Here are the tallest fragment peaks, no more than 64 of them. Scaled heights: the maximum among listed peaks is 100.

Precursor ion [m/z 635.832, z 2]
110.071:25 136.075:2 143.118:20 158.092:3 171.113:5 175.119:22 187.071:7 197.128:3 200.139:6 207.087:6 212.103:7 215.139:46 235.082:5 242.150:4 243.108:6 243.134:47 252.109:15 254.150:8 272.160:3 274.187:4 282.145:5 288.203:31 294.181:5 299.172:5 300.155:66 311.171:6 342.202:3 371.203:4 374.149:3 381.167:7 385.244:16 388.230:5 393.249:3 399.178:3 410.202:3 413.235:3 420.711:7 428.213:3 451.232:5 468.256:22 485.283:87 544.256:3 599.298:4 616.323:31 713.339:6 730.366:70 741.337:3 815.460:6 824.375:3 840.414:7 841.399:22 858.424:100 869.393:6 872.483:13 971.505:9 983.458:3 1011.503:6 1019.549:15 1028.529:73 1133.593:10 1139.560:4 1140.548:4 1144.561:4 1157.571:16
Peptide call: IEGIQNMPNVR, confident, 99%
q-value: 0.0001
From protein: Sarcosine dehydrogenase, mitochondrial (Sardh, Q99LB7)
Protein positions: 302-312
Species: Mus musculus
Observed mass: 1269.649 Da
Residues the ladder does not order: none
Peak labels: internal GI-CO (143.12), y_1-NH3 (158.09), internal GI (171.11), y_1 (175.12), internal EG (187.07), internal PN (212.10), a_2 (215.14), internal IQ (242.15), internal QN (243.11), b_2 (243.13), a_3 (272.16), y_2 (274.19), b_3-H2O (282.15), internal GIQ (299.17), b_3 (300.16), internal PNV (311.17), y_3-NH3 (371.20), internal QNM (374.15), a_4 (385.24), y_3 (388.23), b_4 (413.24), internal EGIQ (428.21), y_4-NH3 (468.26), y_4 (485.28), y_5-NH3 (599.30), y_5 (616.32), y_6-NH3 (713.34), y_6 (730.37), y_7-NH3 (841.40), y_7 (858.42), y_8 (971.51), y_9-NH3 (1011.50), y_9 (1028.53), y_10-H2O (1139.56), y_10-NH3 (1140.55), y_10 (1157.57)

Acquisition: The sample derives from Mus musculus. Digestion was done with trypsin. Tandem mass spectra were obtained on LTQ Orbitrap Elite by means of HCD fragmentation.